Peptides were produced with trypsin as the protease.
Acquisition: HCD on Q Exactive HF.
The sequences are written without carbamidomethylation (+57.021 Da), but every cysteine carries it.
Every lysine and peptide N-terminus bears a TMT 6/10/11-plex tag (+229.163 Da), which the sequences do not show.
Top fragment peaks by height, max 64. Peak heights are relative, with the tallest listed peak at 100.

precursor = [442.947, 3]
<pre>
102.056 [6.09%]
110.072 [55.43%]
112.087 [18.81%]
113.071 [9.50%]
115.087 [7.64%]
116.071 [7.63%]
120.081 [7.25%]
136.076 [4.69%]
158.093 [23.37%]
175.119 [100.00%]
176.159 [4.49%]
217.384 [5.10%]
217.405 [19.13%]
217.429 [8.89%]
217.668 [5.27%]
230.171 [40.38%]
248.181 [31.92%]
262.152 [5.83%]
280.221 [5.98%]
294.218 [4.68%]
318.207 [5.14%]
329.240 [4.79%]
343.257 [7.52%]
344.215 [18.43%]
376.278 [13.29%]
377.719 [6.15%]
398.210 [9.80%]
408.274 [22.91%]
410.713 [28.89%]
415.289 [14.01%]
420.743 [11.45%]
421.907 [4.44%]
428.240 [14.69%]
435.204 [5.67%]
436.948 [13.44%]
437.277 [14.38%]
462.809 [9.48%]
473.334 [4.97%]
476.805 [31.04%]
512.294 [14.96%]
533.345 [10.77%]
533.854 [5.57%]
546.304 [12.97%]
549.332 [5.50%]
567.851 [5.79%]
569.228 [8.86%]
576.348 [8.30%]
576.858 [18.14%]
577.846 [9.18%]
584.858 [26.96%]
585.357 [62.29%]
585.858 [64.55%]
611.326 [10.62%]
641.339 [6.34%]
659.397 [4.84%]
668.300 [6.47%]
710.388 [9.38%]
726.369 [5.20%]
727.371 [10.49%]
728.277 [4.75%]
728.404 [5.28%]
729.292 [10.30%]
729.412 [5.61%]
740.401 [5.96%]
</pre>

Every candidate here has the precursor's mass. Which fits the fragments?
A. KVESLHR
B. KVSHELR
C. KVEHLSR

C, namely KVEHLSR. Count the b and y ions that match: 7 for A, 5 for B and 10 for C.

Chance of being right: 99%
Annotation:
* 102.056 = immonium E
* 110.072 = immonium H
* 112.087 = immonium R-NH3
* 158.093 = y(1)-NH3
* 175.119 = y(1)
* 230.171 = intact tag
* 262.152 = y(2)
* 294.218 = b(1)(2+)
* 408.274 = b(3)(2+)
* 436.948 = precursor-H2O(3+)
* 476.805 = b(4)(2+)
* 512.294 = y(4)
* 533.345 = b(5)(2+)
* 567.851 = b(6)-H2O(2+)
* 576.858 = b(6)(2+)
* 641.339 = y(5)
* 740.401 = y(6)